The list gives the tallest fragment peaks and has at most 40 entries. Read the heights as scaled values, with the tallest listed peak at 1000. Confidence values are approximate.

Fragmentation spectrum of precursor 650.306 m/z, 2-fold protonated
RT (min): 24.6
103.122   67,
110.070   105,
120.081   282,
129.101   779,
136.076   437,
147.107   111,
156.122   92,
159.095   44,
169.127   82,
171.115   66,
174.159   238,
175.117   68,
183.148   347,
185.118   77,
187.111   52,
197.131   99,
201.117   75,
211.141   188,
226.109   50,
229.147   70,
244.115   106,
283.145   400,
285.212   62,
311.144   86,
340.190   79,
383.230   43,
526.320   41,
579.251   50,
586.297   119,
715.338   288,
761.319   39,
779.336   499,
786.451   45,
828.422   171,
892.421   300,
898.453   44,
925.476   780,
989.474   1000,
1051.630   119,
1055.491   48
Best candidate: YFPLEAM(ox)QER (confident)
PTMs: oxidation on M7
Chemical formula: C58H86N14O18S
Bond coverage: 5 of 9
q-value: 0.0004
Residues the ladder does not order: Y1-F2, E5-A6, M7-E9
Fragment matches:
120.081,immonium F
136.076,immonium Y
175.117,y1
283.145,a2
311.144,b2
340.190,internal PLE
579.251,y4
586.297,y5-CH4SO
715.338,y6-CH4SO
761.319,y6-H2O
779.336,y6
828.422,y7-CH4SO
892.421,y7
925.476,y8-CH4SO
989.474,y8

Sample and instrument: Proteolysis was carried out with trypsin.